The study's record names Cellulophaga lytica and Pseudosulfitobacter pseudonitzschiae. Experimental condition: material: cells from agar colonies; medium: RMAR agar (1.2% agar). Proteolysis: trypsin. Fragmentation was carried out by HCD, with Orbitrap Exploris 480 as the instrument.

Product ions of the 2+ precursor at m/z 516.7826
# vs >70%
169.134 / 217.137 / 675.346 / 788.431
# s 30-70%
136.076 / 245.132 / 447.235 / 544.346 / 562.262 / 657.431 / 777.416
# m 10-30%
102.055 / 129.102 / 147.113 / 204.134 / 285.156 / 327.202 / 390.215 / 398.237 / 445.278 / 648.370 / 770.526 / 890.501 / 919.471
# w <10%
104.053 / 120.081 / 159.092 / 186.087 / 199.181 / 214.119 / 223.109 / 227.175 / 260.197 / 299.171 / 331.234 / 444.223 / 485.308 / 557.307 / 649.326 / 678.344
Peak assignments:
| m/z | ion |
|---|---|
| 147.113 | y(1) |
| 204.134 | y(2) |
| 390.215 | y(3) |
| 447.235 | y(4) |
| 562.262 | y(5) |
| 675.346 | y(6) |
| 788.431 | y(7) |
| 919.471 | y(8) |
| 245.132 | b(2) |
| 129.102 | y(1)-H2O |
| 217.137 | a(2) |
| 199.181 | int. IL-CO |
| 227.175 | int. IL |
| 104.053 | imm. M |
| 159.092 | imm. W |
Proposed sequence: LMILDGWGK, very high
Formula: C48H77N11O12S
Calculated mass: 1031.5474 Da
Protein match: 2,3-bisphosphoglycerate-independent phosphoglycerate mutase (gpmI, F0RAR1)
Residues: 7-15
Organism: Cellulophaga lytica
Neutral mass: 1031.551 Da